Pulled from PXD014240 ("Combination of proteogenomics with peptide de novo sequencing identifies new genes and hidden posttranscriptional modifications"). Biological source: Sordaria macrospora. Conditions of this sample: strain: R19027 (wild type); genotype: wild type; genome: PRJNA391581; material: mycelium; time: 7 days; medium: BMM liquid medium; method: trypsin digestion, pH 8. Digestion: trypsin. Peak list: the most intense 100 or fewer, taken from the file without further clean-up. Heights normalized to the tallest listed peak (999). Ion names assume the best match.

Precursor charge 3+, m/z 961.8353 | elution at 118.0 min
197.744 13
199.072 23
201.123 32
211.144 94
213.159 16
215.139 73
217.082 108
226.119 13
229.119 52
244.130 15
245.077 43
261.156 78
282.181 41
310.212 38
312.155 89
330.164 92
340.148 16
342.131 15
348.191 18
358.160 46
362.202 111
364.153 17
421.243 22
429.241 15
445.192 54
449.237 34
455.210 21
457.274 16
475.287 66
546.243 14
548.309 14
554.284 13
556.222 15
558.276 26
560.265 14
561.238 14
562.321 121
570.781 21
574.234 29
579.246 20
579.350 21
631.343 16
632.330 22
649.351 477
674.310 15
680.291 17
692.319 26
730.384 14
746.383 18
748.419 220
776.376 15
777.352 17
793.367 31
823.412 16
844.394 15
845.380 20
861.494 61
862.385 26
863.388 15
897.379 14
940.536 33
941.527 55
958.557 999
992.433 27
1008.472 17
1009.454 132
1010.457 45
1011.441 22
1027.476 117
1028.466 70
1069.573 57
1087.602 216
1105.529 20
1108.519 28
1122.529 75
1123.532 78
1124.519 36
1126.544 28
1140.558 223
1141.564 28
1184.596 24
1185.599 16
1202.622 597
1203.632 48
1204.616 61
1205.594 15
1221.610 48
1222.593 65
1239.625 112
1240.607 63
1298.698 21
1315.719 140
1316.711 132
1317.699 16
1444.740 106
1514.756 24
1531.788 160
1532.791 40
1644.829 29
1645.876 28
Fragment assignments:
m/z 261.156: y2 +NK
m/z 362.202: y3 +T
m/z 475.287: y4 +L
m/z 562.321: y5 +S
m/z 649.351: y6 +S
m/z 748.419: y7 +V
m/z 861.494: y8 +L
m/z 958.557: y9 +P
m/z 1087.602: y10 +E
m/z 1202.622: y11 +D
m/z 1315.719: y12 +L
m/z 1444.740: y13 +E
m/z 1531.788: y14 +S
m/z 215.139: b2 +IT
m/z 330.164: b3 +D
m/z 692.319: b6 +FTN
m/z 793.367: b7 +T
m/z 1027.476: b9 +SF
m/z 1140.558: b10 +L
m/z 1239.625: b11 +V
m/z 244.130: y2-NH3
m/z 457.274: y4-H2O
m/z 631.343: y6-H2O
m/z 632.330: y6-NH3
m/z 940.536: y9-H2O
m/z 941.527: y9-NH3
m/z 1069.573: y10-H2O
m/z 1184.596: y11-H2O
m/z 1298.698: y12-NH3
m/z 1514.756: y14-NH3
m/z 312.155: b3-H2O
m/z 560.265: b5-H2O
m/z 674.310: b6-H2O
m/z 862.385: b8-H2O
m/z 1009.454: b9-H2O
m/z 1122.529: b10-H2O
m/z 1123.532: b10-NH3
m/z 1221.610: b11-H2O
m/z 1222.593: b11-NH3
m/z 199.072: int. TD-H2O
m/z 201.123: int. LS
m/z 211.144: int. PL
m/z 213.159: int. LV
m/z 217.082: int. TD
m/z 229.119: int. LD
m/z 245.077: int. DE
m/z 310.212: int. PLV
m/z 340.148: int. ELD-H2O
m/z 342.131: int. DEP
m/z 348.191: int. SFL
m/z 358.160: int. ELD
m/z 364.153: int. TDF
m/z 445.192: int. SELD
m/z 449.237: int. TSFL
m/z 455.210: int. LDEP
m/z 863.388: b8-H2O 13C
m/z 1010.457: b9-H2O 13C
m/z 1141.564: b10 13C
m/z 1185.599: y11-H2O 13C
m/z 1203.632: y11 13C
m/z 1316.711: y12 13C
m/z 1532.791: y14 13C
Interpretation: ITDFTNTSFLVLSELDEPLVSSLTNK
Conf.: confident
Chemical formula: C129H207N29O45; Calculated mass: 2882.4801 Da; Precursor error: +1.4 ppm; Share of listed intensity explained: 87%; Bonds covered: 20 of 25; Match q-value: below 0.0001; Protein match: Polyketide synthase protein (SMACR_07685, A0A8S8ZY07); Position in protein: 1481-1506